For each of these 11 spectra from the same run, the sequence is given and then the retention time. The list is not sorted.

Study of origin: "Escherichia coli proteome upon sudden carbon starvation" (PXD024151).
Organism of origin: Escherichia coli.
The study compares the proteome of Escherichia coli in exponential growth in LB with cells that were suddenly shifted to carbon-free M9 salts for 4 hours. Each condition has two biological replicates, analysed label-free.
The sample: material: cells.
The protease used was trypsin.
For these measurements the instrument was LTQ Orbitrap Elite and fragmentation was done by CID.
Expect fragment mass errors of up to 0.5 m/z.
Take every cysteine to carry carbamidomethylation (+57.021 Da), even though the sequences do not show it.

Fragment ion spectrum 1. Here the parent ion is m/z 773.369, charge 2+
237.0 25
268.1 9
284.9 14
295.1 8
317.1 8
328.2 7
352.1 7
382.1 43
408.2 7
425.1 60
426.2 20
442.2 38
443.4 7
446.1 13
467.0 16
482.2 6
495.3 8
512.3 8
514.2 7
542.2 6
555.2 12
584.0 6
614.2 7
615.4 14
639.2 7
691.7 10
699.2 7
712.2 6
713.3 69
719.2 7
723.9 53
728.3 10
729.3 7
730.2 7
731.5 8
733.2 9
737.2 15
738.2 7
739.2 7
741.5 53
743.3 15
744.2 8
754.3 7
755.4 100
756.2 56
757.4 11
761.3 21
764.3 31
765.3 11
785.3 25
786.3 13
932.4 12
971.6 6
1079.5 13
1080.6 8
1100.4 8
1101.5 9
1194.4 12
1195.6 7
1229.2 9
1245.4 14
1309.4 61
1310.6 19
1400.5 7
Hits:
1) VHDDM[Oxidation]FPLEEVAK (prob. 99%)
Matched peaks:
237.0 25 b2
268.1 9 ?
284.9 14 ?
295.1 8 ?
317.1 8 y3
328.2 7 ?
352.1 7 b3
382.1 43 ?
408.2 7 ?
425.1 60 ?
426.2 20 ?
442.2 38 ?
443.4 7 ?
446.1 13 y4
467.0 16 b4
482.2 6 ?
495.3 8 ?
512.3 8 ?
514.2 7 ?
542.2 6 ?
555.2 12 ?
584.0 6 ?
614.2 7 b5
615.4 14 b10 2+
639.2 7 ?
691.7 10 ?
699.2 7 ?
712.2 6 ?
713.3 69 ?
719.2 7 ?
723.9 53 y12 2+
728.3 10 ?
729.3 7 ?
730.2 7 ?
731.5 8 ?
733.2 9 a6
737.2 15 ?
738.2 7 ?
739.2 7 ?
741.5 53 ?
743.3 15 ?
744.2 8 ?
754.3 7 ?
755.4 100 ?
756.2 56 ?
757.4 11 ?
761.3 21 b6
764.3 31 p-H2O 2+
765.3 11 ?
785.3 25 y7
786.3 13 y7 M+1
932.4 12 y8
971.6 6 ?
1079.5 13 y9
1080.6 8 y9 M+1
1100.4 8 b9
1101.5 9 ?
1194.4 12 y10
1195.6 7 y10 M+1
1229.2 9 b10
1245.4 14 ?
1309.4 61 y11
1310.6 19 y11 M+1
1400.5 7 ?
RT: 82.4 min

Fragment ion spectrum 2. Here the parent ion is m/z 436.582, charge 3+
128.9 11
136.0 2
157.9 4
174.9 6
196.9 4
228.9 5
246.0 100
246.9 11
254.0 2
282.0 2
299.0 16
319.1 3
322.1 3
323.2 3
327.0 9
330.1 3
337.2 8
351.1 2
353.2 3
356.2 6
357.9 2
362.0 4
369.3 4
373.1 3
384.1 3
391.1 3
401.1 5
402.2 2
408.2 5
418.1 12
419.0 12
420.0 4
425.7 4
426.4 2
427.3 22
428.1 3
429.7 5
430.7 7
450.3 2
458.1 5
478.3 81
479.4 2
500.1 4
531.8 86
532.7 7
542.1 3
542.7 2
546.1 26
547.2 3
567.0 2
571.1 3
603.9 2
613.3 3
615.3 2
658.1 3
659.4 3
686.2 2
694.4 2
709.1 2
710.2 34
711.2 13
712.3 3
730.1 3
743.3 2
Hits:
1) [Gln->pyro-Glu]-QIKPLMRPDAR (prob. 99%)
Matched peaks:
128.9 11 ?
136.0 2 ?
157.9 4 ?
174.9 6 y1
196.9 4 ?
228.9 5 ?
246.0 100 y2
246.9 11 ?
254.0 2 ?
282.0 2 ?
299.0 16 y5-NH3 2+ or y5-H2O 2+
319.1 3 ?
322.1 3 ?
323.2 3 ?
327.0 9 ?
330.1 3 ?
337.2 8 ?
351.1 2 ?
353.2 3 b3
356.2 6 ?
357.9 2 ?
362.0 4 ?
369.3 4 ?
373.1 3 ?
384.1 3 ?
391.1 3 ?
401.1 5 ?
402.2 2 ?
408.2 5 ?
418.1 12 ?
419.0 12 ?
420.0 4 ?
425.7 4 ?
426.4 2 ?
427.3 22 ?
428.1 3 ?
429.7 5 ?
430.7 7 ?
450.3 2 ?
458.1 5 y4
478.3 81 y8 2+
479.4 2 ?
500.1 4 ?
531.8 86 b9 2+
532.7 7 ?
542.1 3 ?
542.7 2 ?
546.1 26 b5-NH3
547.2 3 b5-NH3 M+1
567.0 2 ?
571.1 3 ?
603.9 2 ?
613.3 3 ?
615.3 2 ?
658.1 3 ?
659.4 3 ?
686.2 2 ?
694.4 2 ?
709.1 2 ?
710.2 34 ?
711.2 13 ?
712.3 3 ?
730.1 3 ?
743.3 2 ?
RT: 56.4 min

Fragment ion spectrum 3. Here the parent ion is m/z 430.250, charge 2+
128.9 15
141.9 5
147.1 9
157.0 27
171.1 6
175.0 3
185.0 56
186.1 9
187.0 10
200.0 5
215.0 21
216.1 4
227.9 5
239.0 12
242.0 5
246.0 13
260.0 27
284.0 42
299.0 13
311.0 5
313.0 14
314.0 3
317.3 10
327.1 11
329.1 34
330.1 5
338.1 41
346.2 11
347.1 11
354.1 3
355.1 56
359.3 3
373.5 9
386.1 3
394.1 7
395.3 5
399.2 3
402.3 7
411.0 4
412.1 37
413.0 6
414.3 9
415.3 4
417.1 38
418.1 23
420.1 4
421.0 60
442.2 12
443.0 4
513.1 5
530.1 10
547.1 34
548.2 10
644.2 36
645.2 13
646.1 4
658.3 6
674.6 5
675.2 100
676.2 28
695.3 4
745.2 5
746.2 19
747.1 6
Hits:
1) LAQEASIK (prob. 99%)
Matched peaks:
128.9 15 y1-H2O
141.9 5 ?
147.1 9 y1
157.0 27 a2
171.1 6 ?
175.0 3 ?
185.0 56 b2
186.1 9 ?
187.0 10 ?
200.0 5 ?
215.0 21 ?
216.1 4 ?
227.9 5 ?
239.0 12 ?
242.0 5 y2-H2O
246.0 13 ?
260.0 27 y2
284.0 42 ?
299.0 13 ?
311.0 5 ?
313.0 14 b3
314.0 3 ?
317.3 10 ?
327.1 11 ?
329.1 34 y3-H2O or y6-H2O 2+
330.1 5 ?
338.1 41 y6 2+
346.2 11 ?
347.1 11 y3
354.1 3 ?
355.1 56 ?
359.3 3 ?
373.5 9 ?
386.1 3 ?
394.1 7 ?
395.3 5 ?
399.2 3 ?
402.3 7 ?
411.0 4 ?
412.1 37 ?
413.0 6 ?
414.3 9 ?
415.3 4 ?
417.1 38 ?
418.1 23 y4
420.1 4 ?
421.0 60 p-H2O 2+
442.2 12 b4
443.0 4 b4 M+1
513.1 5 b5
530.1 10 y5-NH3
547.1 34 y5
548.2 10 y5 M+1
644.2 36 ?
645.2 13 ?
646.1 4 ?
658.3 6 ?
674.6 5 ?
675.2 100 y6
676.2 28 y6 M+1
695.3 4 b7-H2O
745.2 5 ?
746.2 19 y7
747.1 6 y7 M+1
RT: 23.0 min

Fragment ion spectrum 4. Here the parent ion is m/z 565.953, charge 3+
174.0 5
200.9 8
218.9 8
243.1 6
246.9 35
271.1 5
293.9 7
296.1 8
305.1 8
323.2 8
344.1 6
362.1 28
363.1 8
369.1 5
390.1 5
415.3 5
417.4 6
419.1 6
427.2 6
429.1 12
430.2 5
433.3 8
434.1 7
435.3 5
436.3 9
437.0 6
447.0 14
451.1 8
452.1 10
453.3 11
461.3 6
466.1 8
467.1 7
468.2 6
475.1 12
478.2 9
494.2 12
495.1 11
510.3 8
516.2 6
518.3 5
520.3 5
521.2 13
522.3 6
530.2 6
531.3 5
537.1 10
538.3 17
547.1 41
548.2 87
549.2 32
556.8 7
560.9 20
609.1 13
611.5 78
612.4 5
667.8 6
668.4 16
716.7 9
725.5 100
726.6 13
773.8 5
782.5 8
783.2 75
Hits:
1) MDDLTAQALKDFTAR (prob. 99%)
Matched peaks:
174.0 5 ?
200.9 8 ?
218.9 8 a2
243.1 6 ?
246.9 35 b2
271.1 5 ?
293.9 7 ?
296.1 8 ?
305.1 8 y5 2+
323.2 8 ?
344.1 6 b3-H2O
362.1 28 b3
363.1 8 b3 M+1
369.1 5 ?
390.1 5 ?
415.3 5 ?
417.4 6 ?
419.1 6 ?
427.2 6 ?
429.1 12 ?
430.2 5 ?
433.3 8 ?
434.1 7 ?
435.3 5 ?
436.3 9 ?
437.0 6 ?
447.0 14 ?
451.1 8 ?
452.1 10 ?
453.3 11 ?
461.3 6 y8 2+
466.1 8 ?
467.1 7 ?
468.2 6 ?
475.1 12 b4
478.2 9 ?
494.2 12 y4
495.1 11 ?
510.3 8 ?
516.2 6 ?
518.3 5 ?
520.3 5 ?
521.2 13 ?
522.3 6 ?
530.2 6 ?
531.3 5 ?
537.1 10 ?
538.3 17 ?
547.1 41 ?
548.2 87 a5
549.2 32 ?
556.8 7 ?
560.9 20 y10 2+
609.1 13 y5
611.5 78 y11 2+
612.4 5 ?
667.8 6 ?
668.4 16 y12 2+
716.7 9 ?
725.5 100 y13 2+
726.6 13 ?
773.8 5 ?
782.5 8 ?
783.2 75 y14 2+
RT: 121.6 min

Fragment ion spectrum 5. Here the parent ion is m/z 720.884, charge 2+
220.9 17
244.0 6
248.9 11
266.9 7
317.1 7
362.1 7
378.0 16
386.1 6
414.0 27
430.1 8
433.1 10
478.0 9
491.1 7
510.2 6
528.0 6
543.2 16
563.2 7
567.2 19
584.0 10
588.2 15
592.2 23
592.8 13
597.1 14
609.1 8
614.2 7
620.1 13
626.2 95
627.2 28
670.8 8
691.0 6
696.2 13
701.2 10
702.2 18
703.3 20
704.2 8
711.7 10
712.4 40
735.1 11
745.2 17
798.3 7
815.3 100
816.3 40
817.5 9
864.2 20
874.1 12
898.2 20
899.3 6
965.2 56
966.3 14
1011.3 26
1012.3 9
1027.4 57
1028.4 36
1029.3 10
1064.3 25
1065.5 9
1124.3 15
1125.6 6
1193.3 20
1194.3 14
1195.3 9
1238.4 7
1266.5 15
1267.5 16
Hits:
1) AGERPDNSAIIAAR (prob. 99%)
Matched peaks:
220.9 17 ?
244.0 6 ?
248.9 11 ?
266.9 7 ?
317.1 7 y3
362.1 7 ?
378.0 16 ?
386.1 6 a4
414.0 27 b4
430.1 8 y4
433.1 10 ?
478.0 9 ?
491.1 7 ?
510.2 6 ?
528.0 6 ?
543.2 16 y5
563.2 7 ?
567.2 19 ?
584.0 10 ?
588.2 15 ?
592.2 23 y11 2+
592.8 13 ?
597.1 14 y6-NH3
609.1 8 b6-NH3
614.2 7 y6
620.1 13 ?
626.2 95 b6
627.2 28 b6 M+1
670.8 8 ?
691.0 6 ?
696.2 13 ?
701.2 10 y7
702.2 18 ?
703.3 20 ?
704.2 8 ?
711.7 10 p-H2O 2+
712.4 40 ?
735.1 11 ?
745.2 17 ?
798.3 7 y8-NH3
815.3 100 y8
816.3 40 y8 M+1
817.5 9 ?
864.2 20 ?
874.1 12 ?
898.2 20 b9
899.3 6 b9 M+1
965.2 56 ?
966.3 14 ?
1011.3 26 b10
1012.3 9 b10 M+1
1027.4 57 y10
1028.4 36 y10 M+1
1029.3 10 ?
1064.3 25 ?
1065.5 9 ?
1124.3 15 b11
1125.6 6 ?
1193.3 20 ?
1194.3 14 ?
1195.3 9 ?
1238.4 7 a13
1266.5 15 b13
1267.5 16 ?
RT: 38.2 min

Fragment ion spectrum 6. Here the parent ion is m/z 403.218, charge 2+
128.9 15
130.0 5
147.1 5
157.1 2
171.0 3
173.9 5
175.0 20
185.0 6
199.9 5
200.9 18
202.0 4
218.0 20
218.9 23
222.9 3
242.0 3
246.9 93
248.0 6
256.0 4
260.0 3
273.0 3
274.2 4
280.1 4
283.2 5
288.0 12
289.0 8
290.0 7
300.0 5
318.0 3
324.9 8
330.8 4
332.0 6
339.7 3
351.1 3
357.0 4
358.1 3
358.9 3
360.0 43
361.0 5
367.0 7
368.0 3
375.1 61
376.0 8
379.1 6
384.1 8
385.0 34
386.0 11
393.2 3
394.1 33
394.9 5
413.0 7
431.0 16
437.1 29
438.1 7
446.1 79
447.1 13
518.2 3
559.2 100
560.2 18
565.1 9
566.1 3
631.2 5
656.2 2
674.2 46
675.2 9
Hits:
1) MDLASLR (prob. 98%)
Matched peaks:
128.9 15 ?
130.0 5 ?
147.1 5 ?
157.1 2 ?
171.0 3 ?
173.9 5 ?
175.0 20 y1
185.0 6 ?
199.9 5 ?
200.9 18 ?
202.0 4 ?
218.0 20 ?
218.9 23 a2
222.9 3 ?
242.0 3 ?
246.9 93 b2
248.0 6 ?
256.0 4 ?
260.0 3 ?
273.0 3 ?
274.2 4 ?
280.1 4 ?
283.2 5 ?
288.0 12 y2
289.0 8 ?
290.0 7 ?
300.0 5 ?
318.0 3 ?
324.9 8 ?
330.8 4 ?
332.0 6 a3
339.7 3 ?
351.1 3 ?
357.0 4 ?
358.1 3 ?
358.9 3 ?
360.0 43 b3
361.0 5 b3 M+1
367.0 7 ?
368.0 3 ?
375.1 61 y3
376.0 8 y3 M+1
379.1 6 ?
384.1 8 ?
385.0 34 ?
386.0 11 ?
393.2 3 ?
394.1 33 p-H2O 2+
394.9 5 ?
413.0 7 b4-H2O
431.0 16 b4
437.1 29 ?
438.1 7 ?
446.1 79 y4
447.1 13 y4 M+1
518.2 3 ?
559.2 100 y5
560.2 18 y5 M+1
565.1 9 ?
566.1 3 ?
631.2 5 b6
656.2 2 y6-H2O
674.2 46 y6
675.2 9 y6 M+1
RT: 75.8 min

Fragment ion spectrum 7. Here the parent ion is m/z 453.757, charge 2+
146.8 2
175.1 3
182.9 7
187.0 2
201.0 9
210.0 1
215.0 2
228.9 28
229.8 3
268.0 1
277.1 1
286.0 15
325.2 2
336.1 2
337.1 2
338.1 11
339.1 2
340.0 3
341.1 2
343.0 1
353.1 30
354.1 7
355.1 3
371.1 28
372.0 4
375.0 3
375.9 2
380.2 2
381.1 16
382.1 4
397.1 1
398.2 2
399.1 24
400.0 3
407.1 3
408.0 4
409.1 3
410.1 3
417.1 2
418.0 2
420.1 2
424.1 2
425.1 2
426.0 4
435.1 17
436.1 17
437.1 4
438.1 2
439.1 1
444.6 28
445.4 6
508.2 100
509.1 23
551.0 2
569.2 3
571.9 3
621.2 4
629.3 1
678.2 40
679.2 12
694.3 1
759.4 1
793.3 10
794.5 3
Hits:
1) IDGIGLYR (prob. 99%)
Matched peaks:
146.8 2 ?
175.1 3 y1
182.9 7 ?
187.0 2 ?
201.0 9 a2
210.0 1 ?
215.0 2 ?
228.9 28 b2
229.8 3 ?
268.0 1 ?
277.1 1 ?
286.0 15 b3
325.2 2 ?
336.1 2 ?
337.1 2 ?
338.1 11 y2
339.1 2 ?
340.0 3 ?
341.1 2 ?
343.0 1 ?
353.1 30 ?
354.1 7 ?
355.1 3 ?
371.1 28 a4
372.0 4 ?
375.0 3 ?
375.9 2 ?
380.2 2 ?
381.1 16 b4-H2O
382.1 4 b4-H2O M+1
397.1 1 ?
398.2 2 ?
399.1 24 b4
400.0 3 b4 M+1
407.1 3 ?
408.0 4 ?
409.1 3 ?
410.1 3 ?
417.1 2 ?
418.0 2 ?
420.1 2 ?
424.1 2 ?
425.1 2 ?
426.0 4 ?
435.1 17 ?
436.1 17 ?
437.1 4 ?
438.1 2 ?
439.1 1 ?
444.6 28 p-H2O 2+
445.4 6 ?
508.2 100 y4
509.1 23 y4 M+1
551.0 2 ?
569.2 3 b6
571.9 3 ?
621.2 4 y5
629.3 1 ?
678.2 40 y6
679.2 12 y6 M+1
694.3 1 ?
759.4 1 ?
793.3 10 y7
794.5 3 y7 M+1
RT: 78.1 min

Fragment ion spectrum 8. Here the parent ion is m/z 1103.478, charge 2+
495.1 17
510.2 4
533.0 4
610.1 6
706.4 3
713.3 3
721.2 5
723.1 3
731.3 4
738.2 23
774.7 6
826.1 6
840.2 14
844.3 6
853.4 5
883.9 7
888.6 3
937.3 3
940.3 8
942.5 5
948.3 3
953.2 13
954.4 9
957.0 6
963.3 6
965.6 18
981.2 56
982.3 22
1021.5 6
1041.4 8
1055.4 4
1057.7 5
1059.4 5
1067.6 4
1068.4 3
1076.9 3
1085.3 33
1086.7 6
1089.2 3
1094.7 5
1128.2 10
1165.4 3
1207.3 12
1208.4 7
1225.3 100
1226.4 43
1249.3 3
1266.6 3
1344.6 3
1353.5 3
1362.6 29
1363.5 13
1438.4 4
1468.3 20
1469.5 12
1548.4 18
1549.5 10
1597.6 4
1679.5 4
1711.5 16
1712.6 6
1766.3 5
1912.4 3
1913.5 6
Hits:
1) YLYSMGEHPSTSDQDNSFK (prob. 99%)
Matched peaks:
495.1 17 y4
510.2 4 ?
533.0 4 ?
610.1 6 y5
706.4 3 ?
713.3 3 ?
721.2 5 y6-NH3
723.1 3 ?
731.3 4 ?
738.2 23 y6
774.7 6 y14 2+
826.1 6 b7-H2O
840.2 14 y15 2+
844.3 6 b7
853.4 5 y7
883.9 7 y16 2+
888.6 3 ?
937.3 3 ?
940.3 8 y8
942.5 5 ?
948.3 3 ?
953.2 13 a8
954.4 9 ?
957.0 6 ?
963.3 6 b8-H2O
965.6 18 y17 2+
981.2 56 b8
982.3 22 b8 M+1
1021.5 6 ?
1041.4 8 y9
1055.4 4 ?
1057.7 5 ?
1059.4 5 ?
1067.6 4 ?
1068.4 3 ?
1076.9 3 ?
1085.3 33 ?
1086.7 6 ?
1089.2 3 ?
1094.7 5 ?
1128.2 10 y10
1165.4 3 b10
1207.3 12 y11-H2O
1208.4 7 ?
1225.3 100 y11
1226.4 43 y11 M+1
1249.3 3 ?
1266.6 3 b11
1344.6 3 ?
1353.5 3 b12
1362.6 29 y12
1363.5 13 y12 M+1
1438.4 4 ?
1468.3 20 b13
1469.5 12 b13 M+1
1548.4 18 y14
1549.5 10 y14 M+1
1597.6 4 ?
1679.5 4 y15
1711.5 16 b15
1712.6 6 b15 M+1
1766.3 5 ?
1912.4 3 ?
1913.5 6 ?
RT: 74.1 min

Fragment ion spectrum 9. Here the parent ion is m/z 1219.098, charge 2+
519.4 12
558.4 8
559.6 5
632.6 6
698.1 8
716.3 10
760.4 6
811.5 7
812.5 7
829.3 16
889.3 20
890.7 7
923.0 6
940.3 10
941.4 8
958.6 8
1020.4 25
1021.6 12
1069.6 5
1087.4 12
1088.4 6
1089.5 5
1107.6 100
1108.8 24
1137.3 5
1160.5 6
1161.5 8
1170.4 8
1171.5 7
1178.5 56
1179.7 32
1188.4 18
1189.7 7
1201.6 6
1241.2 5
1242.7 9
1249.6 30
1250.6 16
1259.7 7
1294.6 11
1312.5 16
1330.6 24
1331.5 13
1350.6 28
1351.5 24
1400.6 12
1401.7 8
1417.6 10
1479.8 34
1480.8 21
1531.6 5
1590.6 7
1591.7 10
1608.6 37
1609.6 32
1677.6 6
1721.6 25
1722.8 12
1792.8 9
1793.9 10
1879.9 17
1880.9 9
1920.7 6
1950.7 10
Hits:
1) TEQQASALEETAASMEQLTATVK (prob. 95%)
Matched peaks:
519.4 12 y5
558.4 8 b5
559.6 5 ?
632.6 6 ?
698.1 8 b7-H2O
716.3 10 b7
760.4 6 y7
811.5 7 b8-H2O
812.5 7 b8-NH3
829.3 16 b8
889.3 20 y8
890.7 7 ?
923.0 6 ?
940.3 10 b9-H2O
941.4 8 ?
958.6 8 b9
1020.4 25 y9
1021.6 12 y9 M+1
1069.6 5 b10-H2O
1087.4 12 b10
1088.4 6 b10 M+1
1089.5 5 ?
1107.6 100 y10
1108.8 24 y10 M+1
1137.3 5 ?
1160.5 6 ?
1161.5 8 y11-NH3
1170.4 8 b11-H2O
1171.5 7 ?
1178.5 56 y11
1179.7 32 y11 M+1
1188.4 18 b11
1189.7 7 ?
1201.6 6 ?
1241.2 5 ?
1242.7 9 ?
1249.6 30 y12
1250.6 16 y12 M+1
1259.7 7 b12
1294.6 11 ?
1312.5 16 b13-H2O
1330.6 24 b13
1331.5 13 b13 M+1
1350.6 28 y13
1351.5 24 y13 M+1
1400.6 12 b14-NH3
1401.7 8 b14-NH3 M+1
1417.6 10 b14
1479.8 34 y14
1480.8 21 y14 M+1
1531.6 5 b15-NH3
1590.6 7 y15-H2O
1591.7 10 y15-NH3
1608.6 37 y15
1609.6 32 y15 M+1
1677.6 6 b16
1721.6 25 y16
1722.8 12 y16 M+1
1792.8 9 y17
1793.9 10 y17 M+1
1879.9 17 y18
1880.9 9 y18 M+1
1920.7 6 ?
1950.7 10 y19
RT: 140.7 min

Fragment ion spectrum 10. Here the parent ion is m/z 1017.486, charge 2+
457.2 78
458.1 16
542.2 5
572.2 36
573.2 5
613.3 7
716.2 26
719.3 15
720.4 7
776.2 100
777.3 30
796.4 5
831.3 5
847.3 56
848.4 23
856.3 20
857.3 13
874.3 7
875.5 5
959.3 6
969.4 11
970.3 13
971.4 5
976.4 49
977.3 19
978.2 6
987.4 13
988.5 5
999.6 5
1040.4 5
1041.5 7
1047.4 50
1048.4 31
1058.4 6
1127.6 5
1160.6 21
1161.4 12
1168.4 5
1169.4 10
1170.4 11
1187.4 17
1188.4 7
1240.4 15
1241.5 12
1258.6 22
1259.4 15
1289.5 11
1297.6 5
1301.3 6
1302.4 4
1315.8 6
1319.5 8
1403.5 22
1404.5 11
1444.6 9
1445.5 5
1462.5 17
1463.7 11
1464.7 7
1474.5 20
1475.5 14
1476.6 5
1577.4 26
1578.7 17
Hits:
1) EMISVANEIAEAGFDPQGR (prob. 99%)
Matched peaks:
457.2 78 y4
458.1 16 y4 M+1
542.2 5 b5-H2O
572.2 36 y5
573.2 5 y5 M+1
613.3 7 b6-H2O
716.2 26 ?
719.3 15 y6
720.4 7 y6 M+1
776.2 100 y7
777.3 30 y7 M+1
796.4 5 ?
831.3 5 ?
847.3 56 y8
848.4 23 y8 M+1
856.3 20 b8-H2O
857.3 13 ?
874.3 7 b8
875.5 5 b8 M+1
959.3 6 ?
969.4 11 b9-H2O
970.3 13 b9-NH3
971.4 5 b9-NH3 M+1
976.4 49 y9
977.3 19 y9 M+1
978.2 6 ?
987.4 13 b9
988.5 5 b9 M+1
999.6 5 ?
1040.4 5 b10-H2O
1041.5 7 b10-NH3
1047.4 50 y10
1048.4 31 y10 M+1
1058.4 6 b10
1127.6 5 ?
1160.6 21 y11
1161.4 12 y11 M+1
1168.4 5 ?
1169.4 10 b11-H2O
1170.4 11 b11-NH3
1187.4 17 b11
1188.4 7 b11 M+1
1240.4 15 b12-H2O
1241.5 12 b12-H2O M+1
1258.6 22 b12
1259.4 15 b12 M+1
1289.5 11 y12
1297.6 5 b13-H2O
1301.3 6 ?
1302.4 4 ?
1315.8 6 ?
1319.5 8 ?
1403.5 22 y13
1404.5 11 y13 M+1
1444.6 9 b14-H2O
1445.5 5 b14-H2O M+1
1462.5 17 b14
1463.7 11 ?
1464.7 7 ?
1474.5 20 y14
1475.5 14 y14 M+1
1476.6 5 ?
1577.4 26 ?
1578.7 17 ?
RT: 133.9 min

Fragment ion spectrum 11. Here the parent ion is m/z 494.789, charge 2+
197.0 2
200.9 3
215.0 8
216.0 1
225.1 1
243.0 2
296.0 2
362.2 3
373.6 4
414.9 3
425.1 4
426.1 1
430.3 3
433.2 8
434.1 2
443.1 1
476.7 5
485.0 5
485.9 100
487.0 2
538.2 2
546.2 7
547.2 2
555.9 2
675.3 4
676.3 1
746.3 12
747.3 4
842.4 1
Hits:
1) EIAEIASKK (prob. 99%)
Matched peaks:
197.0 2 ?
200.9 3 ?
215.0 8 a2
216.0 1 ?
225.1 1 ?
243.0 2 b2
296.0 2 b3-H2O
362.2 3 y3
373.6 4 y7 2+
414.9 3 ?
425.1 4 b4-H2O
426.1 1 ?
430.3 3 y8 2+
433.2 8 y4
434.1 2 y4 M+1
443.1 1 b4
476.7 5 ?
485.0 5 ?
485.9 100 p-H2O 2+
487.0 2 ?
538.2 2 b5-H2O
546.2 7 y5
547.2 2 y5 M+1
555.9 2 ?
675.3 4 y6
676.3 1 y6 M+1
746.3 12 y7
747.3 4 y7 M+1
842.4 1 ?
RT: 20.7 min